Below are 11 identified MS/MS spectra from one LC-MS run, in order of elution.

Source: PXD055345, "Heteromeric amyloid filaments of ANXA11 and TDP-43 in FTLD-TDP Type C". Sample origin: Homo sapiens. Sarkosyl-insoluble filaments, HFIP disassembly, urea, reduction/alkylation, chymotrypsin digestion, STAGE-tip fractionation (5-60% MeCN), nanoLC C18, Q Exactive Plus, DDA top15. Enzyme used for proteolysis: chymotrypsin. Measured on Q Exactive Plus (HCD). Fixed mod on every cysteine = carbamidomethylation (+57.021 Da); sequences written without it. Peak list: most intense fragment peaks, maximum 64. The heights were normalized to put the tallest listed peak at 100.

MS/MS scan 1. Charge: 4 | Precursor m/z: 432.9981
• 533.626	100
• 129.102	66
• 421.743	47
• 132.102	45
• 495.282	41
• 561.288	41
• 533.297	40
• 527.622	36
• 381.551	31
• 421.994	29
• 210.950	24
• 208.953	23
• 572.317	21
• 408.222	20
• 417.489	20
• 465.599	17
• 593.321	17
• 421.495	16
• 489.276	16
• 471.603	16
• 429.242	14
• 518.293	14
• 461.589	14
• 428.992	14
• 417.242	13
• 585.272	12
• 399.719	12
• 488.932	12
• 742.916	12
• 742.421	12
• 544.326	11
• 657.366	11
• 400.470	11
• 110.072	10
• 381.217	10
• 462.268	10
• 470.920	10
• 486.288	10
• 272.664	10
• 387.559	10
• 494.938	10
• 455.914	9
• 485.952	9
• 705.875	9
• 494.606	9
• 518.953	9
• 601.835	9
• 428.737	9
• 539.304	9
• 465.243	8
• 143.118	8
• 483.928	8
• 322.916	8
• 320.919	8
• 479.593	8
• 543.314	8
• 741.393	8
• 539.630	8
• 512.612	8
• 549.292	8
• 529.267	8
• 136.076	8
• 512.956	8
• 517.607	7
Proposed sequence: TSRQVKDQNKKVANL, probability 0.99
Chemical formula: C72H129N25O24; Explained intensity: 27%
Identified fragments: y1 (132.10) | b7^2+ (408.22) | precursor-NH3^4+ (428.74) | precursor-NH3^4+ 13C (428.99) | precursor-NH3^4+ 13C2 (429.24) | y12^3+ (462.27) | b12^3+ (471.60) | b13^3+ (495.28) | b9^2+ (529.27) | b14^3+ (533.30) | y14^3+ (543.31) | b5 (572.32) | b10^2+ (593.32) | b11^2+ (657.37) | b13^2+ (742.42) | b13^2+ 13C (742.92)

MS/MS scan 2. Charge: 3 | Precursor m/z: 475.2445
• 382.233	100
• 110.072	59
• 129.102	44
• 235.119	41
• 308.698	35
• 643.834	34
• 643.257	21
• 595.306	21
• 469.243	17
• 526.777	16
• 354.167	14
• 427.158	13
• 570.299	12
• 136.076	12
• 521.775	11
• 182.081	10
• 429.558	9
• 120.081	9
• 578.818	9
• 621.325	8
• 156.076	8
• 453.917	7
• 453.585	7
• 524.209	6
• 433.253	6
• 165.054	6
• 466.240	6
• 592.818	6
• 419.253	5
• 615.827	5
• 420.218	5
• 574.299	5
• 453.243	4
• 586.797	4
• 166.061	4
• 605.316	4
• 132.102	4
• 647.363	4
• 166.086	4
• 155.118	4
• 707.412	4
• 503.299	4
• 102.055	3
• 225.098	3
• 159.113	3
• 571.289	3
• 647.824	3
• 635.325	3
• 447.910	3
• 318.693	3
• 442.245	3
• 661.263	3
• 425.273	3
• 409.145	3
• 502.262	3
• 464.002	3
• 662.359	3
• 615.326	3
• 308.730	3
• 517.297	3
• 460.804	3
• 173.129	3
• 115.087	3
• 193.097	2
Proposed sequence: HPHSSDVRSVRF, probability 0.90
Chemical formula: C61H94N22O18; Explained intensity: 57%; From protein: WD repeat-containing protein 47 (WDR47, O94967); Species: Homo sapiens
Identified fragments: imm(H) (110.07) | imm(F) (120.08) | y1 (166.09) | int(HS) (225.10) | b2 (235.12) | b3-H2O (354.17) | y6^2+ (382.23) | int(HSSD) (427.16) | y11^3+ (429.56) | precursor-H2O^3+ (469.24) | int(PHSSD) (524.21) | y9^2+ (526.78) | y10-NH3^2+ (586.80) | y10^2+ (595.31) | y11-NH3^2+ (635.33) | b6-H2O (643.26) | y11^2+ (643.83) | y5-NH3 (647.36) | b6 (661.26)

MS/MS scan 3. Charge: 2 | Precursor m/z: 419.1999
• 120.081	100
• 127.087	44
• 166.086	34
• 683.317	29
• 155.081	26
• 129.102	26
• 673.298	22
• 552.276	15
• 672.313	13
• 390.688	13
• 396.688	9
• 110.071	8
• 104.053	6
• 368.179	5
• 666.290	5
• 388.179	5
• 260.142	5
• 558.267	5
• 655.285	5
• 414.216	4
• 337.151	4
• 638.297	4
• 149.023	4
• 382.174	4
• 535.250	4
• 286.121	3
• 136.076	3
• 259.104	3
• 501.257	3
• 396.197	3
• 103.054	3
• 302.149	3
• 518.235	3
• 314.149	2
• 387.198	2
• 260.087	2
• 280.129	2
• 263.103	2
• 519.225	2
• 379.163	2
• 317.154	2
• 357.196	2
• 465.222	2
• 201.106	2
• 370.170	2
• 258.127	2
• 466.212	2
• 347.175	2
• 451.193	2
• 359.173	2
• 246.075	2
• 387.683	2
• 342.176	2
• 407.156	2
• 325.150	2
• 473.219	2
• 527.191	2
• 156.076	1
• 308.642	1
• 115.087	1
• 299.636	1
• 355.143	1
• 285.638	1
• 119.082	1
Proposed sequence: GPMKSGNF, probability 0.99
Chemical formula: C36H56N10O11S; Explained intensity: 70%; From protein: Heterogeneous nuclear ribonucleoproteins A2/B1 (HNRNPA2B1, P22626); Species: Homo sapiens
Identified fragments: imm(M) (104.05) | imm(F) (120.08) | a2 (127.09) | b2 (155.08) | y1 (166.09) | a3 (258.13) | int(SGN) (259.10) | int(MK) (260.14) | y2-NH3 (263.10) | y2 (280.13) | b3 (286.12) | y3 (337.15) | int(MKS) (347.18) | int(PMK) (357.20) | y7-NH3^2+ (382.17) | int(KSGN) (387.20) | y7^2+ (390.69) | y4-NH3 (407.16) | b4 (414.22) | y5-NH3 (535.25) | y5 (552.28) | b6 (558.27) | b7-NH3 (655.29) | y6-NH3 (666.29) | b7 (672.31) | y6 (683.32)

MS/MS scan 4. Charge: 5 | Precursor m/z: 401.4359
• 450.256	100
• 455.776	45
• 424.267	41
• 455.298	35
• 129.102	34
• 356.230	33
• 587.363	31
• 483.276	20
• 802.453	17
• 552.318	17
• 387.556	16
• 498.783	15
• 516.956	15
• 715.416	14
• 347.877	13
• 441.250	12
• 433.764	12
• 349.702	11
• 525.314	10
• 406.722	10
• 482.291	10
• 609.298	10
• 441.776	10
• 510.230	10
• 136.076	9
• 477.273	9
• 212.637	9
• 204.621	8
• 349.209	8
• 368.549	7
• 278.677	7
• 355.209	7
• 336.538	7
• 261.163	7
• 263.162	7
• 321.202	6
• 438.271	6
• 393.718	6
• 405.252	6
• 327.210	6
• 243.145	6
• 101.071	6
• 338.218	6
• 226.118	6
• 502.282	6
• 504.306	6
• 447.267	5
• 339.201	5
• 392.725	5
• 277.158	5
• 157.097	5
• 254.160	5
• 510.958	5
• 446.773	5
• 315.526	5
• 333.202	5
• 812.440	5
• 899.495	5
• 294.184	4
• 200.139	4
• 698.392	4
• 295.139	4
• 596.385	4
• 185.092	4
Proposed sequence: KNIVTPRTPPPSQGKGRGL, probability 0.99
Chemical formula: C87H151N29O25; Explained intensity: 59%; From protein: Myelin basic protein (MBP, P02686); Species: Homo sapiens
Identified fragments: imm(Q) (101.07) | int(PS-CO) (157.10) | int(PS) (185.09) | b2-NH3 (226.12) | b2 (243.15) | int(PR) (254.16) | b5^2+ (278.68) | y6^2+ (294.18) | b9^3+ (336.54) | b3-H2O (338.22) | b3-NH3 (339.20) | y7-NH3^2+ (349.70) | int(TPR) (355.21) | b3 (356.23) | y8-H2O^2+ (392.73) | b7^2+ (405.25) | b4-NH3 (438.27) | y9-H2O^2+ (441.25) | b8-H2O^2+ (446.77) | b8-NH3^2+ (447.27) | y9^2+ (450.26) | b4 (455.30) | b8^2+ (455.78) | y14^3+ (483.28) | y10^2+ (498.78) | b9^2+ (504.31) | y15^3+ (516.96) | y6 (587.36) | y7-NH3 (698.39) | y7 (715.42) | y8 (802.45)

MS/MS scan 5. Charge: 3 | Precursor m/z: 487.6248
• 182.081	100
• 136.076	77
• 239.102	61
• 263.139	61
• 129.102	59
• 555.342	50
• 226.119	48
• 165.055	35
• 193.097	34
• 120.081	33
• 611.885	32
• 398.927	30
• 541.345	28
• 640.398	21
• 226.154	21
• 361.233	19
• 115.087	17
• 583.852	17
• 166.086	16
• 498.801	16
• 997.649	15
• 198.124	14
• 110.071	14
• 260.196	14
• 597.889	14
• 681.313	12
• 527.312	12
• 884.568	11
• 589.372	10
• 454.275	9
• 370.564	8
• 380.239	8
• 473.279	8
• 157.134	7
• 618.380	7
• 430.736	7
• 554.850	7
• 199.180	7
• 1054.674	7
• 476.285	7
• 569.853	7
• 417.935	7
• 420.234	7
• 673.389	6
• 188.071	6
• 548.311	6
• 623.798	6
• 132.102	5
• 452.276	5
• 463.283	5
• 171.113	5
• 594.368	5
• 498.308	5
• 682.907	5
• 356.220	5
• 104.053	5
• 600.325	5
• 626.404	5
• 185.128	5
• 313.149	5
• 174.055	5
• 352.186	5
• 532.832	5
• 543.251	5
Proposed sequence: PQSKSRKIAILGY, probability 0.99
Chemical formula: C66H113N19O18; Explained intensity: 42%; From protein: GTP-binding protein Rheb (RHEB, Q15382); Species: Homo sapiens
Identified fragments: imm(Y) (136.08) | int(IA-CO) (157.13) | int(LG) (171.11) | y1 (182.08) | int(IA) (185.13) | a2 (198.12) | b2 (226.12) | y2 (239.10) | b3 (313.15) | y3 (352.19) | b8-H2O^2+ (454.28) | b8^2+ (463.28) | b9^2+ (498.80) | b10^2+ (555.34) | b11^2+ (611.89) | y11^2+ (618.38) | b12^2+ (640.40)

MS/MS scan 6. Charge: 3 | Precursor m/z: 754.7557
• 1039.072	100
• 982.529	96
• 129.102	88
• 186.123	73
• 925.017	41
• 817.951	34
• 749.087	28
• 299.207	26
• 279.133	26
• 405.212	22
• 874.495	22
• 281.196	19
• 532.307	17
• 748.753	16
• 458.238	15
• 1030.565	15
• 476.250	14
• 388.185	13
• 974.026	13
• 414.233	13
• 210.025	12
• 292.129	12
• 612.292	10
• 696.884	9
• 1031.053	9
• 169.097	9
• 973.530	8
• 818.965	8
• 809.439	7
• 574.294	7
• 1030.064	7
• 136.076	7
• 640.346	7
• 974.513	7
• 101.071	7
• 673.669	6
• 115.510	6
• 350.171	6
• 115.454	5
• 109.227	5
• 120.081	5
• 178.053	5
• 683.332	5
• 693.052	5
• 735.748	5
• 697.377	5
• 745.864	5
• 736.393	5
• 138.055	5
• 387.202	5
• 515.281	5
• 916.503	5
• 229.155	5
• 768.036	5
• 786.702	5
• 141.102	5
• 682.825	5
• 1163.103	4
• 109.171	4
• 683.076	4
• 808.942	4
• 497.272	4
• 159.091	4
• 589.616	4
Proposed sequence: GKIDTIEIITDRQSGKKRGF, probability 0.90
Chemical formula: C98H168N30O31; Explained intensity: 63%; From protein: Heterogeneous nuclear ribonucleoproteins A2/B1 (HNRNPA2B1, P22626); Species: Homo sapiens
Identified fragments: imm(Q) (101.07) | imm(F) (120.08) | b3-H2O^2+ (141.10) | b2-NH3 (169.10) | b2 (186.12) | b3-H2O (281.20) | b3 (299.21) | b4 (414.23) | b5-H2O (497.27) | b5 (515.28) | y9^2+ (532.31) | y11^2+ (640.35) | y18^3+ (693.05) | y12^2+ (696.88) | y19^3+ (735.75) | precursor-H2O^3+ (748.75) | precursor-NH3^3+ (749.09) | y14-H2O^2+ (808.94) | y14-NH3^2+ (809.44) | y14^2+ (817.95) | y15^2+ (874.50) | y16-NH3^2+ (916.50) | y16^2+ (925.02) | y17-H2O^2+ (973.53) | y17-H2O^2+ 13C (974.03) | y17^2+ (982.53) | y18-H2O^2+ (1030.06) | y18-NH3^2+ (1030.57) | y18^2+ (1039.07)

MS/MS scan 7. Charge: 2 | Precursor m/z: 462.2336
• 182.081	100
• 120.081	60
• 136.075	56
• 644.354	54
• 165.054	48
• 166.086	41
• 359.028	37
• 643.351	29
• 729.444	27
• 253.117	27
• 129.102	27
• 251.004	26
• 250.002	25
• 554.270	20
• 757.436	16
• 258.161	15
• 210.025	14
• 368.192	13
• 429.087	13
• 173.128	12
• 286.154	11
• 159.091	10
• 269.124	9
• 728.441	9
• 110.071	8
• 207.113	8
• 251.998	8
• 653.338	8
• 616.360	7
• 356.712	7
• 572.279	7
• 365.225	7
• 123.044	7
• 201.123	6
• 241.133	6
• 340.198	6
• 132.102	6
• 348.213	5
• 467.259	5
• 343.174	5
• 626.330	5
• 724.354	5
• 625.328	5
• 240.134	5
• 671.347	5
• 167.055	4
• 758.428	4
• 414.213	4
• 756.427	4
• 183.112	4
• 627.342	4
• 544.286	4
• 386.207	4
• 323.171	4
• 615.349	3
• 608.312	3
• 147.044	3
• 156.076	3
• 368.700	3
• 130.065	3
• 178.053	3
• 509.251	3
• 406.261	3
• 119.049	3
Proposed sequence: WVGAGTVAY, probability 0.99
Chemical formula: C44H62N10O12; Explained intensity: 33%; From protein: Very-long-chain 3-oxoacyl-CoA reductase (HSD17B12, Q53GQ0); Species: Homo sapiens
Identified fragments: imm(Y) (136.08) | imm(W) (159.09) | y1 (182.08) | y2 (253.12) | a2 (258.16) | b2 (286.15) | b3 (343.17) | b4 (414.21) | a6 (544.29) | b6-H2O (554.27) | b6 (572.28) | a7 (643.35) | b7-H2O (653.34) | b7 (671.35)

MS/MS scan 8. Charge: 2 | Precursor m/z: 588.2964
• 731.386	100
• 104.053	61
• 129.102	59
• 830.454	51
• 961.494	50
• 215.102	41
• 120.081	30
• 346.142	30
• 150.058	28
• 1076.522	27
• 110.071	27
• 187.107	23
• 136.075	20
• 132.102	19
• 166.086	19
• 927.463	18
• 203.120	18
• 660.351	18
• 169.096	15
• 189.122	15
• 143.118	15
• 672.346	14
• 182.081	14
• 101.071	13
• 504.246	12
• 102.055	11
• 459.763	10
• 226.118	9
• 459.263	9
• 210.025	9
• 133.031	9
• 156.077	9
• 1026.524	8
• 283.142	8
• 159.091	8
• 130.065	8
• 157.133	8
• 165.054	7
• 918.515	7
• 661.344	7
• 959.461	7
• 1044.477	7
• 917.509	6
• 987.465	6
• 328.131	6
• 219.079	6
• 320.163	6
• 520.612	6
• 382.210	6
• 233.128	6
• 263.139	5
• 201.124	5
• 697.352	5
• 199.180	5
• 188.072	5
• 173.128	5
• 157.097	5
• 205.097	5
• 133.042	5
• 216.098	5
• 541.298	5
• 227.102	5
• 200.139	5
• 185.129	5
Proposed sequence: VDMVARPSMGL, probability 0.99
Chemical formula: C49H86N14O15S2; Explained intensity: 49%; From protein: Monocarboxylate transporter 1 (SLC16A1, P53985); Species: Homo sapiens
Identified fragments: imm(M) (104.05) | y1 (132.10) | a2 (187.11) | y2 (189.12) | b2 (215.10) | int(SM) (219.08) | y3 (320.16) | b3-H2O (328.13) | b3 (346.14) | y5 (504.25) | y6 (660.35) | b6 (672.35) | y7 (731.39) | y8 (830.45) | y9 (961.49) | b9 (987.47) | y10 (1076.52)

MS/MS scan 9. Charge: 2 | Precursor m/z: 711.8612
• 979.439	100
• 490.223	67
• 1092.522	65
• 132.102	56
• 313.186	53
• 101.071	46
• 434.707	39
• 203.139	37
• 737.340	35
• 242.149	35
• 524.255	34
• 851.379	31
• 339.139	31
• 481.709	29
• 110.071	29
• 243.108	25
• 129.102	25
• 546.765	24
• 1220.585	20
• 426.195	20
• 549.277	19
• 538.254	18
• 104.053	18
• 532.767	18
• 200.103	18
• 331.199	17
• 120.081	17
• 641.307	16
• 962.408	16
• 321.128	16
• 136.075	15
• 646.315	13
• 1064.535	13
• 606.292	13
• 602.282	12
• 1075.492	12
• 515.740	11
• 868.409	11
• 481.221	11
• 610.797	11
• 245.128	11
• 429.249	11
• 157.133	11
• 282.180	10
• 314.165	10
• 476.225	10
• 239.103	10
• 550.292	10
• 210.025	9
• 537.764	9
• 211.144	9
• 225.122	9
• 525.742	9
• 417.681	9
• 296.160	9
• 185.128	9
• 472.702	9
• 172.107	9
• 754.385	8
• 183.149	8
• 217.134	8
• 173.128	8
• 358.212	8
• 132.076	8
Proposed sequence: SNHPLGMNQLQAL, probability 0.99
Chemical formula: C60H99N19O19S; Explained intensity: 75%; From protein: LETM1 domain-containing protein 1 (LETMD1, Q6P1Q0); Species: Homo sapiens
Identified fragments: imm(Q) (101.07) | imm(M) (104.05) | imm(H) (110.07) | y1 (132.10) | int(QA-CO) (172.11) | int(PL-CO) (183.15) | y2-H2O (185.13) | int(QA) (200.10) | y2 (203.14) | int(PL) (211.14) | int(QL) (242.15) | int(NQ) (243.11) | y3-H2O (313.19) | y3-NH3 (314.17) | b3-H2O (321.13) | y3 (331.20) | b3 (339.14) | b8-NH3^2+ (417.68) | b8^2+ (426.20) | b9-H2O^2+ (481.22) | b9-NH3^2+ (481.71) | b9^2+ (490.22) | b10-H2O^2+ (537.76) | b10-NH3^2+ (538.25) | b10^2+ (546.77) | b5 (549.28) | b11-NH3^2+ (602.28) | b6 (606.29) | b11^2+ (610.80) | int(PLGMNQ) (641.31) | b12^2+ (646.32) | b7 (737.34) | b8 (851.38) | b9-NH3 (962.41) | b9 (979.44) | a10 (1064.54) | b10-NH3 (1075.49) | b10 (1092.52) | b11 (1220.59)

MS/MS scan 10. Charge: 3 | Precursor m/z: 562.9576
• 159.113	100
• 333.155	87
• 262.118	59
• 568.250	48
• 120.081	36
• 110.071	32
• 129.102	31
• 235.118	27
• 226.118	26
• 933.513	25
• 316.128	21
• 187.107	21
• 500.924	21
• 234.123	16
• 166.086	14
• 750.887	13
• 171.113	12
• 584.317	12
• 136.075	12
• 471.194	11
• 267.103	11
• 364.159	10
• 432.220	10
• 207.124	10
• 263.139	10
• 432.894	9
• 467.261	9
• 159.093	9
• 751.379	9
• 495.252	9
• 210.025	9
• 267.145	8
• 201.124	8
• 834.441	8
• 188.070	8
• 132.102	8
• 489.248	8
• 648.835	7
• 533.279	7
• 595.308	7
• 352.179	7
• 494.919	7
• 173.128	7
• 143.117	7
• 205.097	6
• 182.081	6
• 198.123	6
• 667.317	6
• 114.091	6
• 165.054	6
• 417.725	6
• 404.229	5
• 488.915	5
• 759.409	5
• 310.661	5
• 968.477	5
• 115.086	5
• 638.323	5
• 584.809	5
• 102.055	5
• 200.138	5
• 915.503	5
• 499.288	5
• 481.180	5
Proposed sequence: SVPQIGHSTLVPHEW, probability 0.99
Chemical formula: C77H115N21O22; Explained intensity: 36%; From protein: Cytokine receptor-like factor 3 (CRLF3, Q8IUI8); Species: Homo sapiens
Identified fragments: imm(E) (102.06) | imm(H) (110.07) | imm(W) (159.09) | a2 (159.11) | b2 (187.11) | y1 (205.10) | y2-H2O (316.13) | int(PHE) (364.16) | y7-H2O^2+ (432.22) | y3 (471.19) | y13^3+ (500.92) | int(PQIGH) (533.28) | y4 (568.25) | y11^2+ (638.32) | y5 (667.32) | y13^2+ (750.89) | y8 (968.48)

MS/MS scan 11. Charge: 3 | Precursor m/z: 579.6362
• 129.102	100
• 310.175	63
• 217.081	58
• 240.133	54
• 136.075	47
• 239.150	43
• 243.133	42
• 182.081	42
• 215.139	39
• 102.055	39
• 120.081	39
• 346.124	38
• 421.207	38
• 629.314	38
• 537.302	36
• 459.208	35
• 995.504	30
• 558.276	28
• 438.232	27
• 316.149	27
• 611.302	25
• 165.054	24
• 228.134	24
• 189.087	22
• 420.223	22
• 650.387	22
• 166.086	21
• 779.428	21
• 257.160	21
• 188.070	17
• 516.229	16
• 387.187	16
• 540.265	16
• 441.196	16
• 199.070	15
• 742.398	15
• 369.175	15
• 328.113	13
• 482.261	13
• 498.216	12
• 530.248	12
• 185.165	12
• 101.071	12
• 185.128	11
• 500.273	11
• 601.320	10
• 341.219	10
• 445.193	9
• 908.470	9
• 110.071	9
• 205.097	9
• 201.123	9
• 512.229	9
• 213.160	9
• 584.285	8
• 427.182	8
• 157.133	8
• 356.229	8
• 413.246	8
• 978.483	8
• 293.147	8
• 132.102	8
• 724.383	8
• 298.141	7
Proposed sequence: LESEVAISEELVQKY, probability 0.99
Chemical formula: C77H125N17O28; Explained intensity: 70%; From protein: Reticulon-4 (RTN4, Q9NQC3); Species: Homo sapiens
Identified fragments: imm(Q) (101.07) | imm(E) (102.06) | imm(Y) (136.08) | int(AI-CO) (157.13) | y1 (182.08) | int(AI) (185.13) | int(LV-CO) (185.17) | int(ES-CO) (189.09) | int(ES-H2O) (199.07) | int(IS) (201.12) | int(LV) (213.16) | a2 (215.14) | int(ES) (217.08) | int(VQ) (228.13) | b2 (243.13) | int(QK) (257.16) | y2-NH3 (293.15) | int(SEV-H2O) (298.14) | y2 (310.18) | int(SEV) (316.15) | int(ESE-H2O) (328.11) | int(LVQ) (341.22) | int(ESE) (346.12) | int(VQK) (356.23) | int(SEVA) (387.19) | y3-H2O (420.22) | y3-NH3 (421.21) | y3 (438.23) | b4-H2O (441.20) | int(ESEV) (445.19) | b4 (459.21) | y4 (537.30) | b5-H2O (540.27) | b5 (558.28) | a6 (601.32) | b6-H2O (611.30) | b6 (629.31) | y5 (650.39) | b7-H2O (724.38) | b7 (742.40) | y6 (779.43) | y7 (908.47) | y8-NH3 (978.48) | y8 (995.50)